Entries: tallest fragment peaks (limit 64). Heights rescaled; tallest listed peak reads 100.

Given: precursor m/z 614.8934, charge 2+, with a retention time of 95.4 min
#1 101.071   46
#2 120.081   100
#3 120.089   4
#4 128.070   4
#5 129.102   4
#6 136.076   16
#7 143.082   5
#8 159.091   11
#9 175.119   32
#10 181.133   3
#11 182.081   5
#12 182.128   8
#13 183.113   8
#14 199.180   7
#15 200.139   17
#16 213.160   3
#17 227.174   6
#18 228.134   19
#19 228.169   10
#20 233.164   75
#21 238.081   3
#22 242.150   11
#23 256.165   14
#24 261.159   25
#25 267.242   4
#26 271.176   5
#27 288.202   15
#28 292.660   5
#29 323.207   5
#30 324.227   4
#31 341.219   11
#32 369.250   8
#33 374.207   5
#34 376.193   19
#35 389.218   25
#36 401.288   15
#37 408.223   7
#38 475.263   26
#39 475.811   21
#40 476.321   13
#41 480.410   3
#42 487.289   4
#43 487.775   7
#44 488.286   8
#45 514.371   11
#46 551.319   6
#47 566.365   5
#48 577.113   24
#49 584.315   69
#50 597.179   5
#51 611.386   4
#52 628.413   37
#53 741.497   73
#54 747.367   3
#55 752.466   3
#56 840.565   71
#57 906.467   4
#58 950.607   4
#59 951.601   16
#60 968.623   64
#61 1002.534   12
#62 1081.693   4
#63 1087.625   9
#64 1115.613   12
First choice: FLQVLNLILR (99%)
Chemical formula: C59H101N15O13 | Calculated monoisotopic mass: 1227.7703 Da | Mass error: +1.6 ppm | Explained intensity: 64% | Source protein: Protein piwi (piwi, Q9VKM1) | Residues: 193-202 | Protein's organism: Drosophila melanogaster | Precursor neutral mass: 1227.772 Da | Order not fixed by the main ion series: F1-L2
Labelled peaks: 175.12 y1, 288.20 y2, 401.29 y3, 514.37 y4, 628.41 y5, 741.50 y6, 840.57 y7, 968.62 y8, 261.16 b2, 389.22 b3, 488.29 b4, 271.18 y2-NH3, 611.39 y5-NH3, 951.60 y8-NH3, 233.16 a2, 199.18 internal LI-CO, 200.14 internal QV-CO, 213.16 internal VL, 227.17 internal LI, 228.13 internal QV, 242.15 internal LQ, 341.22 internal LQV, 101.07 imm Q, 120.08 imm F

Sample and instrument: The biological material was derived from Drosophila melanogaster. Proteolysis was carried out with trypsin. Peptides were fragmented with HCD and the spectra were recorded on Q Exactive.